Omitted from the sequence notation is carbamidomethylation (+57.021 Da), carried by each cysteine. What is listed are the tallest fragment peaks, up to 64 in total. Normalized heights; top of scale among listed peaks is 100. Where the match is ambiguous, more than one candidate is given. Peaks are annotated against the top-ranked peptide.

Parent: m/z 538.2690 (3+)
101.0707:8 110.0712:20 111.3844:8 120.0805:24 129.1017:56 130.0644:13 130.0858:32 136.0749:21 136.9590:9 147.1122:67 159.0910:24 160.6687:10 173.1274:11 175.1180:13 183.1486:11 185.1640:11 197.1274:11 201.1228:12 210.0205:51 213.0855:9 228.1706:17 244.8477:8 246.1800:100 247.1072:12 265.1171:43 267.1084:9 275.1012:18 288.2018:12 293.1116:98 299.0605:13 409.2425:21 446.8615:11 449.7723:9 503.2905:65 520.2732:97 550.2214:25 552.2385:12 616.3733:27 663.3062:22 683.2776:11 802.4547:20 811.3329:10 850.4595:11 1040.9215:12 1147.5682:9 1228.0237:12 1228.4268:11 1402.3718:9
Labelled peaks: 175.1180 [y1 +R]; 288.2018 [y2 +I]; 503.2905 [y4 +SQ]; 616.3733 [y5 +L]; 802.4547 [y6 +W]; 267.1084 [b2 +EH]; 552.2385 [b5 +IDG]; 683.2776 [b6 +M]; 811.3329 [b7 +Q]; 101.0707 [Imm-Q]; 110.0712 [Imm-H]; 159.0910 [Imm-W]
Shortlist:
#1 EHIDGMQWLSQIR: 0.99
Modified residues: none
Chemical formula: C70H109N21O21S
Monoisotopic mass: 1611.7828 Da
Mass error: +1.5 ppm
Matched intensity: 20%
Bonds covered: 8 of 12
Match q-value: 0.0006

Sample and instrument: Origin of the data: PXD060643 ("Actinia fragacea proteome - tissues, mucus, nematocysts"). Origin (species): Actinia fragacea. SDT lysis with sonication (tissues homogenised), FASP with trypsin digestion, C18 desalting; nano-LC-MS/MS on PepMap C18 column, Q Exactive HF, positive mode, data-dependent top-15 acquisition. Sample details: extract: SDT buffer protein extract, trypsin digest. enzyme=trypsin. Measurements were performed with Q Exactive HF as the instrument.